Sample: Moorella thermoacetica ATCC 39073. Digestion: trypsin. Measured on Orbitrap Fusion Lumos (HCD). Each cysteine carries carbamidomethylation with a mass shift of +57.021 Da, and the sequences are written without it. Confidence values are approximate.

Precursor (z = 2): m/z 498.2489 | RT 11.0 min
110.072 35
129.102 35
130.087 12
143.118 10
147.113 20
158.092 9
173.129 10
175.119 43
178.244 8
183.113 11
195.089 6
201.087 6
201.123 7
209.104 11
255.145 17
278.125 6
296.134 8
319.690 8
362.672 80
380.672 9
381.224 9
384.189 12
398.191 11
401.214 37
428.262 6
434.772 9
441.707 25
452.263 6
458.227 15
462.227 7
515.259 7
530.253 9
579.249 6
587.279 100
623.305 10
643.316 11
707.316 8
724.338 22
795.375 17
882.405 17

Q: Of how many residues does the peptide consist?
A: 9 amino acid residues.

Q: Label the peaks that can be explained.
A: y1 (175.119) | y3 (401.214) | y4 (530.253) | y5 (587.279) | y6 (724.338) | y6²⁺ (362.672) | y7 (795.375) | y7²⁺ (398.191) | y8 (882.405) | y8²⁺ (441.707) | b2 (201.123) | y1-NH3 (158.092) | y3-NH3 (384.189) | y6-NH3 (707.316) | b2-H2O (183.113) | a2 (173.129) | internal HG (195.089) | internal AH (209.104) | internal SAH-H2O (278.125) | internal SAH (296.134) | imm(H) (110.072)

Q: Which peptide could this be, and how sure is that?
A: ISAHGEPER
Estimated confidence: 0.99